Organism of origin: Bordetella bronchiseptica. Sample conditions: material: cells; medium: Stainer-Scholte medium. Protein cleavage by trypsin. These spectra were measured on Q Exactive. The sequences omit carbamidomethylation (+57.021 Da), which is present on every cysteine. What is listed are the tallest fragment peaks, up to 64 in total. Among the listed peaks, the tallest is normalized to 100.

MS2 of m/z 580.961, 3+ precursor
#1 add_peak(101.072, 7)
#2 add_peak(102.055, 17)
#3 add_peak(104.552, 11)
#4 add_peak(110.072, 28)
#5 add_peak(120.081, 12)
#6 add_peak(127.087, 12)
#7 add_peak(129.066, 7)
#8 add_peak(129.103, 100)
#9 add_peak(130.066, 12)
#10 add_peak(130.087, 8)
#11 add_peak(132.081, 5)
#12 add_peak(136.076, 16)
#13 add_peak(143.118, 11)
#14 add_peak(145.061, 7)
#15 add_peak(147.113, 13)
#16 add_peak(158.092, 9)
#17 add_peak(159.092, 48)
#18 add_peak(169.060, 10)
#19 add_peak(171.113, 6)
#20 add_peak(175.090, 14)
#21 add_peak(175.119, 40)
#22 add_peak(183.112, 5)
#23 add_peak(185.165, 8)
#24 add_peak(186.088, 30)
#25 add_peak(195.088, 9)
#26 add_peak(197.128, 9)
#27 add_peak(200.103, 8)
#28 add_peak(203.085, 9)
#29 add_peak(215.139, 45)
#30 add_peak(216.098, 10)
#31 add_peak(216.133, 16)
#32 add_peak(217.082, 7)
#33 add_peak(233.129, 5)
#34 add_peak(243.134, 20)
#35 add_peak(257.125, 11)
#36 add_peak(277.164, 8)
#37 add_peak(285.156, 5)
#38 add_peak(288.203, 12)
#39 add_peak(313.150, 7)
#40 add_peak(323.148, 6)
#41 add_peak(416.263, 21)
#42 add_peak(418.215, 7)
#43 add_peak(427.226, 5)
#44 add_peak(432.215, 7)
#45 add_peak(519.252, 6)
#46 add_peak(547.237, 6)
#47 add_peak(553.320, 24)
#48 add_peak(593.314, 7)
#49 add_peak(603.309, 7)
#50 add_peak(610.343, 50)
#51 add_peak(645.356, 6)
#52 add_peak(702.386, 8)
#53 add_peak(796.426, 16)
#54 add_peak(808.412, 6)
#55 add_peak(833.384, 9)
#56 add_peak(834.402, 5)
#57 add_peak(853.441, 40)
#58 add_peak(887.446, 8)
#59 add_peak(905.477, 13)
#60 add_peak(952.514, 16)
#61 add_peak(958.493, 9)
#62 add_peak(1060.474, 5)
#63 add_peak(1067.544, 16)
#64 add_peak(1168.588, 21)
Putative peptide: LEDSKTDVGWGHQIR (prob. 99%)
Chemical formula: C75H117N23O25
Calculated monoisotopic mass: 1739.8591 Da
Share of listed intensity explained: 52%
Bonds covered: 11 of 14
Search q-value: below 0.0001
Ion assignments: 101.07 imm Q, 102.06 imm E, 110.07 imm H, 158.09 y1-NH3, 159.09 imm W, 175.12 y1, 195.09 int. GH, 215.14 a2, 216.13 int. SK, 217.08 int. TD, 243.13 b2, 277.16 y4(2+), 288.20 y2, 323.15 int. GHQ, 416.26 y3, 427.23 y7(2+), 553.32 y4, 593.31 y5-NH3, 610.34 y5, 796.43 y6, 853.44 y7, 952.51 y8, 1067.54 y9, 1168.59 y10